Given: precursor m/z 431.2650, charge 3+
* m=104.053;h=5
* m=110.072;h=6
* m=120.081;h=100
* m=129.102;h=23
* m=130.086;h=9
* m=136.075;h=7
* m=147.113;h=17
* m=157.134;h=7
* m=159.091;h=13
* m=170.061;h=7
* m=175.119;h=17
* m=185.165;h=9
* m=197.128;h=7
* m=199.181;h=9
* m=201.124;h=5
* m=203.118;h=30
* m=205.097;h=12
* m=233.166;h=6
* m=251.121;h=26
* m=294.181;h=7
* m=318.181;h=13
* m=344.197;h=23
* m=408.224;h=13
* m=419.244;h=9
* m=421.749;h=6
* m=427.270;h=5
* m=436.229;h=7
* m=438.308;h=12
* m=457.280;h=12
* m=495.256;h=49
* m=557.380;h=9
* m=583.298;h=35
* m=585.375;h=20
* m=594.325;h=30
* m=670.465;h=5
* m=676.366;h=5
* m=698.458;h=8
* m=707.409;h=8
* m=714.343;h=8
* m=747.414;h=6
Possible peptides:
  KIPVFLVSGGFK	0.99
Modified residues: none | Formula: C64H102N14O14 | Mass error: +2.5 ppm | Share of listed intensity explained: 60% | Protein match: Phosphoserine phosphatase (PSYICH_LOCUS497, A0A9P0CCH7) | Location: 100-111 | Observed mass: 1290.773 Da | Order taken from the database: K1-V4
Peak labels:
y1: 147.113
y2: 294.181
y4: 408.224
y5: 495.256
y6: 594.325
y7: 707.409
b4: 438.308
b5: 585.375
b6: 698.458
y1-H2O: 129.102
y1-NH3: 130.086
a5: 557.380
a6: 670.465
internal PV: 197.128
internal GF: 205.097
internal PVF: 344.197
internal IPVF: 457.280
imm F: 120.081

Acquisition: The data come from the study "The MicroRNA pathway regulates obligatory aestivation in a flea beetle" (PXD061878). Source species: Psylliodes chrysocephalus. Conditions of this sample: material: whole body, adult females (pool of 4). Proteins were cut into peptides with trypsin. Measured on Q Exactive (HCD).